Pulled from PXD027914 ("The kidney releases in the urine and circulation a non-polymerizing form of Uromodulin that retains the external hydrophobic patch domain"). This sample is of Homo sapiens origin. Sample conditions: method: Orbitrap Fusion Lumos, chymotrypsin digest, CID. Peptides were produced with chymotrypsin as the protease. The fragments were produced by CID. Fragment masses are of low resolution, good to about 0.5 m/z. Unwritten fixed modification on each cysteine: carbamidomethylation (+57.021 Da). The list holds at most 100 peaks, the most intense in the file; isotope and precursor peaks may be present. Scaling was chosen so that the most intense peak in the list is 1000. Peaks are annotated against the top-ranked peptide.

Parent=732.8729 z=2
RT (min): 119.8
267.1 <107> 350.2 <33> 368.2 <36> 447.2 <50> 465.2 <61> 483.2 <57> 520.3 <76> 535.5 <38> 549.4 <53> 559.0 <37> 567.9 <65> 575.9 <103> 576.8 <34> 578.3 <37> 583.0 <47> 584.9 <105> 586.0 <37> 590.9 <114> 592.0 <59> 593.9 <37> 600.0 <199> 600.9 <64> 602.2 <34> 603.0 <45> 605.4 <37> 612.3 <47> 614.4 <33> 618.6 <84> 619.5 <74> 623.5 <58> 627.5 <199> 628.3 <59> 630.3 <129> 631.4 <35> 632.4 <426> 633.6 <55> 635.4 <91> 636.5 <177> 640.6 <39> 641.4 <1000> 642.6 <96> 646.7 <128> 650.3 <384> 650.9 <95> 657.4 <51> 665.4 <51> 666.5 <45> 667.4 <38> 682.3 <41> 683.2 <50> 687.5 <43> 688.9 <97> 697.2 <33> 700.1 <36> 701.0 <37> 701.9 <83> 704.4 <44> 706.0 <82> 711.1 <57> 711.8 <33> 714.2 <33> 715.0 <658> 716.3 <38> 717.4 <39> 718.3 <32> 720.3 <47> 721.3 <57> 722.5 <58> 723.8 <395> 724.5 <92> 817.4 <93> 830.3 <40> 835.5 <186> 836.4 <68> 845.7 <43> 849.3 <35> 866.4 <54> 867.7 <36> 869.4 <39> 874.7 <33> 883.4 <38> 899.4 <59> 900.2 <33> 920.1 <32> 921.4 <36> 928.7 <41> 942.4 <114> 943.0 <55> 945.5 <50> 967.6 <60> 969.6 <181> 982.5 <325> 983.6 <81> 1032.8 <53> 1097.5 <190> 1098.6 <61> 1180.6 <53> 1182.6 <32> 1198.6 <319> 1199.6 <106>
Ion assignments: y2 +TF = 267.1 | y3 +T = 368.2 | y4 +N[+0.9840] = 483.2 | y5 +F = 630.3 | y8 +DSL = 945.5 | b5 = 520.3 | b6 +D = 635.4 | b7 +S = 722.5 | b8 +L = 835.5 | b9 +F = 982.5 | b10 +N[+0.9840] = 1097.5 | b11 +T = 1198.6 | b11++ = 600.0 | b12++ +T = 650.3 | y4-H2O = 465.2 | y5-H2O = 612.3 | b7-H2O = 704.4 | b8-H2O = 817.4 | b11-H2O = 1180.6 | precursor-H2O++ = 723.8 | y5 iso1 = 631.4 | b8 iso1 = 836.4 | b9 iso1 = 983.6 | b11 iso1 = 1199.6
Proposed sequence: VIHAVDSLFN[+0.9840]TTF (near certain, 99%)
Mods: deamidation on N10
Molecular formula: C68H101N15O21
Matched intensity: 33%
Backbone bonds with an ion: 8 of 12
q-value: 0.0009
Species: Homo sapiens
Residues the ladder does not order: V1-V5